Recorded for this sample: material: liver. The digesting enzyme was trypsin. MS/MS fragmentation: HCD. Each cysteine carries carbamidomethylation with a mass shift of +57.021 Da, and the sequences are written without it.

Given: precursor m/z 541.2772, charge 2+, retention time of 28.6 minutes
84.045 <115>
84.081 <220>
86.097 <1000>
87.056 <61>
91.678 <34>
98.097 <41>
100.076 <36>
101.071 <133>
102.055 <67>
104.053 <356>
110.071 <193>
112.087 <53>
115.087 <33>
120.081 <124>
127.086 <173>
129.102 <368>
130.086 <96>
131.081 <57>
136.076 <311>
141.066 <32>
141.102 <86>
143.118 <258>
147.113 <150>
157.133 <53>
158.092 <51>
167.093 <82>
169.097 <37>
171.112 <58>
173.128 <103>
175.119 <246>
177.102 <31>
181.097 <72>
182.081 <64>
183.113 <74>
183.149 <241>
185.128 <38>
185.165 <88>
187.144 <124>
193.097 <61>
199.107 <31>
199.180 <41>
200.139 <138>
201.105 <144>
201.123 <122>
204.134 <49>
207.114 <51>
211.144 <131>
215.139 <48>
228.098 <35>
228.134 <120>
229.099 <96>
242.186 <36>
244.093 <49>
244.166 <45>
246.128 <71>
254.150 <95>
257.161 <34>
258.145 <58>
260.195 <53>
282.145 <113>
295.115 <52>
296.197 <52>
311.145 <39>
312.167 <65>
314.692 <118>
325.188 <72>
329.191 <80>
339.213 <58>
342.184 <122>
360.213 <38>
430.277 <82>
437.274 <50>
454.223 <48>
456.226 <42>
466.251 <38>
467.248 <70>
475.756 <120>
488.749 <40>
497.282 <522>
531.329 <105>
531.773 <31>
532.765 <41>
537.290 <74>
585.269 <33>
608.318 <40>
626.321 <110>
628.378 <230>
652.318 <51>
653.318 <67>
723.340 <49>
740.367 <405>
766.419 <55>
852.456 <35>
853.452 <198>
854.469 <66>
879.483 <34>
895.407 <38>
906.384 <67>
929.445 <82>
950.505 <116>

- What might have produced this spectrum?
  MPINEPAPGR
Match probability: 99%
Could also be: none

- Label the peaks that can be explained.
  imm. E-H2O 84.045
imm. L/I 86.097
imm. N 87.056
imm. E 102.055
imm. M 104.053
imm. R-NH3 112.087
y1-NH3 158.092
y1 175.119
a2 201.105
b2 229.099
y3-NH3 312.167
internal PIN 325.188
y3 329.191
b3 342.184
b4 456.226
y9++ 475.756
y5 497.282
precursor-NH3++ 532.765
b5 585.269
y6-H2O 608.318
y6 626.321
y7-NH3 723.340
y7 740.367
y8 853.452
y9 950.505

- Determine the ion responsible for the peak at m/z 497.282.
  The ion y5 gives the peak at m/z 497.282; it corresponds to the last 5 residues (PAPGR), charge 1+.